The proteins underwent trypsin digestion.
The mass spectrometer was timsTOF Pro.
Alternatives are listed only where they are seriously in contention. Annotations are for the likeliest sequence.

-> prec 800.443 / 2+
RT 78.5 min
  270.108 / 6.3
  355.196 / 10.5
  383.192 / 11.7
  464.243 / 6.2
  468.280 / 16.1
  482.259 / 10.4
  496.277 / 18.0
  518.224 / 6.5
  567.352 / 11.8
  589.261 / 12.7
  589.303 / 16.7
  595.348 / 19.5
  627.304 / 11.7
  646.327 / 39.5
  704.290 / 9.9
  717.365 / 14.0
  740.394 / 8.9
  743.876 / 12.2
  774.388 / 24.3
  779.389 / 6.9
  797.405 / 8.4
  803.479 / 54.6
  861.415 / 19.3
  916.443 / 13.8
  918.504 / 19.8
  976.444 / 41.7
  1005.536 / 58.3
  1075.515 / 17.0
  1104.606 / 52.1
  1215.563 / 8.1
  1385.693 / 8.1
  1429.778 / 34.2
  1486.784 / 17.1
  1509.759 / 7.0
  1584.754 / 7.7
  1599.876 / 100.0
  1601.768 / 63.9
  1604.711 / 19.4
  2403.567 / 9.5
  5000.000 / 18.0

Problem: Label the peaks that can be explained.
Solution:
* 803.48 = y7
* 918.50 = y8 +D
* 1005.54 = y9 +S
* 1104.61 = y10 +V
* 1429.78 = y13 +PDI
* 1486.78 = y14 +G
* 383.19 = b4
* 496.28 = b5 +I
* 595.35 = b6 +V
* 797.41 = b8 +SD
* 779.39 = b8-H2O
* 355.20 = a4
* 468.28 = a5
* 567.35 = a6
* 1599.88 = precursor
* 270.11 = int(GPD)
* 627.30 = int(PDIVSD)

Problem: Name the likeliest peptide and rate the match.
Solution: IGPDIVSDPAFLVTR
Posterior probability: 99%

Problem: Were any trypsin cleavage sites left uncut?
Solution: Missed sites: 0.